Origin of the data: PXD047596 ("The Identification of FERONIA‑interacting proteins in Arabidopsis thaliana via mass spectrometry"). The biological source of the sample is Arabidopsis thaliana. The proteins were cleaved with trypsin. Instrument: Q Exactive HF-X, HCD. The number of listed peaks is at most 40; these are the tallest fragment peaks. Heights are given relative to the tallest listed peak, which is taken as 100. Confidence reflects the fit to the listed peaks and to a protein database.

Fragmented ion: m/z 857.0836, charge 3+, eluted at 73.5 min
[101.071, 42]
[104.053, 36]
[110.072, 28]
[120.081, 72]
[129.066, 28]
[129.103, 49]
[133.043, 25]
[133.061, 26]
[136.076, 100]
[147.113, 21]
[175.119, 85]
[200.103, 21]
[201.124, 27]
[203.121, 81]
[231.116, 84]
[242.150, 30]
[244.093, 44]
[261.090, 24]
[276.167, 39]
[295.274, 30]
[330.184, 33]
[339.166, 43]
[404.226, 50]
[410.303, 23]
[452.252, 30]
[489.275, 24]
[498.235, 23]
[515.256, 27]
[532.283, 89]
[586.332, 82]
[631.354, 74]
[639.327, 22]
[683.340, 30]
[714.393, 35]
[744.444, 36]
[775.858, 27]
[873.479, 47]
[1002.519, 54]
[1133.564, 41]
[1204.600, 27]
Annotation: 175.119 -> y1 +R; 276.167 -> y2 +T; 404.226 -> y3 +Q; 532.283 -> y4 +Q; 631.354 -> y5 +V; 744.444 -> y6 +L; 873.479 -> y7 +E; 1002.519 -> y8 +E; 1133.564 -> y9 +M; 1204.600 -> y10 +A; 231.116 -> b2 +MV; 330.184 -> b3 +V; 515.256 -> y4-NH3; 203.121 -> a2; 129.066 -> internal GA; 200.103 -> internal QA; 261.090 -> internal ME; 101.071 -> immonium Q; 104.053 -> immonium M; 136.076 -> immonium Y
Sequence: MVVSTYQAASGAGAAAMEELVQQTR [99%]
PTMs: none
Formula: C107H177N31O38S2
Calculated mass: 2568.2312 Da
Mass error: -0.9 ppm
Backbone bonds with an ion: 12 of 24
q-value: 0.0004
Precursor neutral mass: 2568.229 Da